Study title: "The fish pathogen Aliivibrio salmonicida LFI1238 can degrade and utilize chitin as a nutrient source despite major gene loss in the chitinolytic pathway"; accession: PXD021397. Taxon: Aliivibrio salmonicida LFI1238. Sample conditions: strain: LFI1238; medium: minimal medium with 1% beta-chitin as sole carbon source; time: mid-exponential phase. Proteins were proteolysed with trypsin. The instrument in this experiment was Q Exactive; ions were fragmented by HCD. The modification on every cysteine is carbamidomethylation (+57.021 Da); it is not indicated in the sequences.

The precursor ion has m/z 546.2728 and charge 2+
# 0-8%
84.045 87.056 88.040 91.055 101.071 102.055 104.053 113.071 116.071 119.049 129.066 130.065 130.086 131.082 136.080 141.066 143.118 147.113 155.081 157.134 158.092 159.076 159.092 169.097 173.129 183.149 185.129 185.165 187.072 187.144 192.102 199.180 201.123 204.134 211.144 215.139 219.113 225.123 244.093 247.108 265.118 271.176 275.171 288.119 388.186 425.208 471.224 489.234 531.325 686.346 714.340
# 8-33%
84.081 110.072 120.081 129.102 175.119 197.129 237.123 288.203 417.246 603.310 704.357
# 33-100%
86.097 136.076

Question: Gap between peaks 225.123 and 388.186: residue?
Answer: The spacing comes out at 163.063. That corresponds to tyrosine (Y), residue mass 163.063.

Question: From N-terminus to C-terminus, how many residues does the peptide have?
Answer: Peptide length = 9 residues.

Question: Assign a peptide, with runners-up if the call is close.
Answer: [Gln->pyro-Glu]-QLYTGEELR [0.99]

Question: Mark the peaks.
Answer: 84.045 a1; 86.097 L/I immonium; 101.071 Q immonium; 102.055 E immonium; 131.082 int(TG-CO); 136.076 Y immonium; 141.066 int(TG-H2O); 158.092 y1-NH3; 159.076 int(TG); 175.119 y1; 187.072 int(GE); 197.129 a2; 225.123 b2; 237.123 int(YT-CO); 247.108 int(YT-H2O); 265.118 int(YT); 271.176 y2-NH3; 288.119 int(TGE); 288.203 y2; 388.186 b3; 417.246 y3; 425.208 y7-H2O^2+; 471.224 b4-H2O; 489.234 b4; 603.310 y5; 686.346 y6-H2O; 704.357 y6

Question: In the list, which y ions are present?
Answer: y1, y2, y3, y5 and y6.

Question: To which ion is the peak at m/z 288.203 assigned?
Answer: m/z 288.203, ion y2, the last 2 residues (LR), charge 1+.

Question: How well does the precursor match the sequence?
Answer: The calculated m/z comes out at 546.2720, for an error of +1.4 ppm.

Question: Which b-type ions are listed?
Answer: b2, b3 and b4.